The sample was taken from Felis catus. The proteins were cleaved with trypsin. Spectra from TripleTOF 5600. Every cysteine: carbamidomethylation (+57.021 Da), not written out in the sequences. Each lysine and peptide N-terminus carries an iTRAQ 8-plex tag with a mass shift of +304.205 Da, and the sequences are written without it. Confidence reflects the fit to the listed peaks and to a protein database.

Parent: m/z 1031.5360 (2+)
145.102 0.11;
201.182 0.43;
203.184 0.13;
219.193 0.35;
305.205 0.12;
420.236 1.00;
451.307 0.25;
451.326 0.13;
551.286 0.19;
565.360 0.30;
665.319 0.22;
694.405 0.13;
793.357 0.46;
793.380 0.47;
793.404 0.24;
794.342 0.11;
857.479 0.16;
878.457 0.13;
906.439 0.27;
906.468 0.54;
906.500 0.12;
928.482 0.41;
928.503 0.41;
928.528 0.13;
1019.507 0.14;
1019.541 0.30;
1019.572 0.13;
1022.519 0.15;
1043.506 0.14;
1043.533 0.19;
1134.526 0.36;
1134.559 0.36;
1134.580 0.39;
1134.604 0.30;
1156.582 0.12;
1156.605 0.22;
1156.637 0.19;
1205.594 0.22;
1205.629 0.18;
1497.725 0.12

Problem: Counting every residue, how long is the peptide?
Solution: The peptide is 12 residues long.

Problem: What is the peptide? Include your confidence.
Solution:
  DMNQILDAYENK 0.99

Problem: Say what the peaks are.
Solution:
420.236 → b(1)
451.326 → y(1)
551.286 → b(2)
565.360 → y(2)
665.319 → b(3)
694.405 → y(3)
793.380 → b(4)
857.479 → y(4)
906.468 → b(5)
928.503 → y(5)
1019.541 → b(6)
1022.519 → p-H2O^2+
1043.533 → y(6)
1134.580 → b(7)
1156.605 → y(7)
1205.629 → b(8)
1497.725 → b(10)

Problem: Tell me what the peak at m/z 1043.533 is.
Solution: The identity of the m/z 1043.533 peak is y(6): the last 6 residues (DAYENK), charge 1+.